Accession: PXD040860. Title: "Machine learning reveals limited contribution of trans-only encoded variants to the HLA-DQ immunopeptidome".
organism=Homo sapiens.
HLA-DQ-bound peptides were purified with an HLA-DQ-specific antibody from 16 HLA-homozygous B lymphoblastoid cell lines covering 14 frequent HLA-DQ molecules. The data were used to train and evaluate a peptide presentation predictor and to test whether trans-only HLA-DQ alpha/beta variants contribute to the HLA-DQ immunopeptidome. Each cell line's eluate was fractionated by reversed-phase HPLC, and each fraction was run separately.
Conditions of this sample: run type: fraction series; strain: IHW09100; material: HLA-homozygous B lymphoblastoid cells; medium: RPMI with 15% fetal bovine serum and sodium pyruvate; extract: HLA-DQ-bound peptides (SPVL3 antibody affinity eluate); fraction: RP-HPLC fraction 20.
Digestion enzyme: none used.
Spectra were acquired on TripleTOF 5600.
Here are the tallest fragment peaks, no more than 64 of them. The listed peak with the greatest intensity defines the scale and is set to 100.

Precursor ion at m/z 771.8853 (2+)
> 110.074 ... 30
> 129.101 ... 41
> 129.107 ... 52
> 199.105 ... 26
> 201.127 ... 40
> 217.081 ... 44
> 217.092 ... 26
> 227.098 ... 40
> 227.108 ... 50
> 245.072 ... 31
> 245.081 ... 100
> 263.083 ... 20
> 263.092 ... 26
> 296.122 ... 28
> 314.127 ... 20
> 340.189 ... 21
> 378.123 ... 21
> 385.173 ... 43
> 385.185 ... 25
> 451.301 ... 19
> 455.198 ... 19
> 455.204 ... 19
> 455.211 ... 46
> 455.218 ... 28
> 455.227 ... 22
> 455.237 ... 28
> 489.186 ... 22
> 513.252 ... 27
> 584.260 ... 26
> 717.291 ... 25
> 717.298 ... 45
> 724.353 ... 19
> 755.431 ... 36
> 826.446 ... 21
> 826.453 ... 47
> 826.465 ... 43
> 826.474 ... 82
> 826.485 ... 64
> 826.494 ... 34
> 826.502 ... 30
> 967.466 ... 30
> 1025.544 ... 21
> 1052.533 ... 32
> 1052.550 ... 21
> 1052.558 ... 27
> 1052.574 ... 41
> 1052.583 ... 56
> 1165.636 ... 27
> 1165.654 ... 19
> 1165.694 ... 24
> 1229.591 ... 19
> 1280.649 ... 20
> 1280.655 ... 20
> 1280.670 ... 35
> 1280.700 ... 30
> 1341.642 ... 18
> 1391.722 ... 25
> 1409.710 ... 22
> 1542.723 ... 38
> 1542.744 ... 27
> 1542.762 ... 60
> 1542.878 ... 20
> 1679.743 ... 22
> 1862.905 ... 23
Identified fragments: 245.081 y2-H2O, 455.211 internal PELD, 385.173 internal PSEA, 826.465 b8, 201.127 b2, 755.431 b7, 1280.670 b12, 1052.558 b10, 1542.744 prec, 584.260 internal PELDE, 1391.722 b13-H2O, 717.291 y6, 1409.710 b13, 378.123 y3, 340.189 internal PEL, 263.083 y2, 1165.654 b11
First choice: LSLKPSEAPELDED 99%
Elemental formula: C66H107N15O27
Theoretical neutral mass: 1541.7461 Da
Error: +6.5 ppm
Backbone bonds with an ion: 7 of 13
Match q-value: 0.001
Protein: Lymphocyte-specific protein 1 (LSP1, P33241)
Protein's organism: Homo sapiens
Observed mass: 1541.756 Da
Order not shown by the fragments: L1-S2, L3-E7, P9-E10